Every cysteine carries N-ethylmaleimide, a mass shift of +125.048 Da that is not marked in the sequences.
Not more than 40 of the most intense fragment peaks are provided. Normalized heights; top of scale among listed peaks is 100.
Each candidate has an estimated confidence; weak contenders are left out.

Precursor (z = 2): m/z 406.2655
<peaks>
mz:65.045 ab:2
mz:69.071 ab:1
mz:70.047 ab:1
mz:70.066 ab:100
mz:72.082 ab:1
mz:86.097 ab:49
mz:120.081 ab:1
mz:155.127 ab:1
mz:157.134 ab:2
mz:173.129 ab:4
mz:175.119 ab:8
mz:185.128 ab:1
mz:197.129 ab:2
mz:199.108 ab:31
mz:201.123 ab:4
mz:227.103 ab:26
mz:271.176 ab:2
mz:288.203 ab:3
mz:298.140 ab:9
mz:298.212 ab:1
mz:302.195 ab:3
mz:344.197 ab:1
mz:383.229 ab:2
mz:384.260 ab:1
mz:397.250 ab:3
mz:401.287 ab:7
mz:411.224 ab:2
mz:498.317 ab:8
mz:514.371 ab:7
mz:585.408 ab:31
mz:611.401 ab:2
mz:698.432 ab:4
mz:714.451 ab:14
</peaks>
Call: ISIPVFK[+8.0142]
ID confidence: 0.60
Precursor neutral mass: 810.516 Da
Peaks accounted for: 70.066 [immonium P] | 72.082 [immonium V] | 86.097 [immonium L/I] | 120.081 [immonium F] | 155.127 [y1] | 173.129 [a2] | 197.129 [int(PV)] | 201.123 [b2] | 302.195 [y2] | 344.197 [int(PVF)] | 498.317 [y4] | 611.401 [y5] | 698.432 [y6]

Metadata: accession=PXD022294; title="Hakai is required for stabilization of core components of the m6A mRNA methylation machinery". Organism of origin: Drosophila melanogaster. Recorded for this sample: strain: S2R+; material: cells; silac mix: Hakai knockdown (heavy) vs lacZ control knockdown (light), forward. Protease: trypsin. Mass spectrometer Q Exactive Plus, fragmentation HCD.